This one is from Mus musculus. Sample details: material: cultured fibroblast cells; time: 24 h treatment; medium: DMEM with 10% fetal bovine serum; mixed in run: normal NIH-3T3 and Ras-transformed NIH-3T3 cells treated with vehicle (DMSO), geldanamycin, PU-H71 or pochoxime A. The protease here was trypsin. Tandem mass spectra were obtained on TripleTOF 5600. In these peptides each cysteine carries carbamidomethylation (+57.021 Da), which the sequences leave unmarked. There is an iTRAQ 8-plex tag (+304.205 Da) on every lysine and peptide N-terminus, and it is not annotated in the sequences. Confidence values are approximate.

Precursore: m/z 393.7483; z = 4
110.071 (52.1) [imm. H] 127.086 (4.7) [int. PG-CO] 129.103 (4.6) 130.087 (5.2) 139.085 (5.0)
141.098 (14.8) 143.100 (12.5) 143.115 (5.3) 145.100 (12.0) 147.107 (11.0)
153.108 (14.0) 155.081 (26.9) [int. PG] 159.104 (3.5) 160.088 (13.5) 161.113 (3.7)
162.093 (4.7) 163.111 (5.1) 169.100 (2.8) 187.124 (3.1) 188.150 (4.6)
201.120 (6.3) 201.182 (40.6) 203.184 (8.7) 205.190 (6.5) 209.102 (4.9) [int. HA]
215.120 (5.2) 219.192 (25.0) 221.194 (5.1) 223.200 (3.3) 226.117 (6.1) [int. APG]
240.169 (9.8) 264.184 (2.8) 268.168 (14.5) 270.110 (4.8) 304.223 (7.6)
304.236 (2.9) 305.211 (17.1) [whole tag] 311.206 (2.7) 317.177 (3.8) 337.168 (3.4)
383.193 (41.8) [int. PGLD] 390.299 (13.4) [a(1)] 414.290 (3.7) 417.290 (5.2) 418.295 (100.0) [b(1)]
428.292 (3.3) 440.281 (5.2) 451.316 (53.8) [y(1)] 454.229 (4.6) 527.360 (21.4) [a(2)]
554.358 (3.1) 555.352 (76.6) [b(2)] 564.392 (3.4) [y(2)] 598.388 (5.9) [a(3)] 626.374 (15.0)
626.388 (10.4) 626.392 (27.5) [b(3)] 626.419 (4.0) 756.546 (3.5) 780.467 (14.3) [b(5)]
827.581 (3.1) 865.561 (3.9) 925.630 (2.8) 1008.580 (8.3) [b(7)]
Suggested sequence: LHAPGLDLK 99%
Mods: only the fixed ones
Elemental formula: C58[13C]14H122N18[15N]2O18
Calculated monoisotopic mass: 1570.9656 Da
Bond coverage: 6 of 8
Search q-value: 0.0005
Precursor neutral mass: 1570.964 Da